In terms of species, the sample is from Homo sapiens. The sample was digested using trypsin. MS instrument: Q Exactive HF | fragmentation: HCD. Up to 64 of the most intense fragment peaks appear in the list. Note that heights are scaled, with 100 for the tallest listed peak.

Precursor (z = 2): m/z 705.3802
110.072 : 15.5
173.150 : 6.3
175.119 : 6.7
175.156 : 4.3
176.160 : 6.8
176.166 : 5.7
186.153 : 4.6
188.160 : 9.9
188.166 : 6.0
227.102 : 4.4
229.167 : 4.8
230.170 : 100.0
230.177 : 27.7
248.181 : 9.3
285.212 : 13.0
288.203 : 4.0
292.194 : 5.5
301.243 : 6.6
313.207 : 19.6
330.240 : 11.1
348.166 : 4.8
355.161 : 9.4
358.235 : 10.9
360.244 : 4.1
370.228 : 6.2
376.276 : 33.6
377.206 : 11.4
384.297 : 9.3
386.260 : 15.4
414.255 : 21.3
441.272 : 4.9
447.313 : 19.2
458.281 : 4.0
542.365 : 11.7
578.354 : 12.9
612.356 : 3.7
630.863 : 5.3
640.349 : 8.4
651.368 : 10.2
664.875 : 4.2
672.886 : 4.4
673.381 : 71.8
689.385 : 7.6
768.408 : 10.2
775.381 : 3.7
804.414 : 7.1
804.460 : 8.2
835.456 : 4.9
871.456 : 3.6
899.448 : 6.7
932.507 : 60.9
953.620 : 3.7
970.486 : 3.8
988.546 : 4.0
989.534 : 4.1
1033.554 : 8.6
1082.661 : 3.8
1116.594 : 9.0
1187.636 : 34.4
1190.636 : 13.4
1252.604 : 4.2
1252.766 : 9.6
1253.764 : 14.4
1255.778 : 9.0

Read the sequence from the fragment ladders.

The 2+ precursor at m/z 705.3802 corresponds to a neutral mass of 1408.746 Da.

y series, read from the C-terminus, starting from water plus a proton (19.018):
y1 376.276: +357.258 = K(+229.16)
y2 447.313: +71.037 = A
y3 578.354: +131.041 = M
y5 835.456: +257.102 = a mass that would fit A + W, or C(+57.02) + P, or E + Q
y6 932.507: +97.051 = P
y7 1033.554: +101.047 = T
Between the last y ion and the whole peptide (MH+): 376.20 = M(+15.99) with the terminal +229.16

Sequence with mass gaps: [TMT6plex]-M[Oxidation]TP{257.102}MAK[TMT6plex].

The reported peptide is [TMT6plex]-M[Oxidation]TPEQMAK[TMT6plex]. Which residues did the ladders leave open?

257.102 = EQ (calculated 257.101)
The peptide's calculated mass is 1408.746 Da.

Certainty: high
Peak labels: 230.170 is cleaved tag, 673.381 is prec-CH4SO(2+), 932.507 is y6, 376.276 is y1, 414.255 is b2-CH4SO, 447.313 is y2, 578.354 is y3, 377.206 is b1, 768.408 is b5-CH4SO, 355.161 is int(PEQ), 1033.554 is y7, 640.349 is b4-CH4SO, 689.385 is y4-NH3, 899.448 is b6-CH4SO, 835.456 is y5, 970.486 is b7-CH4SO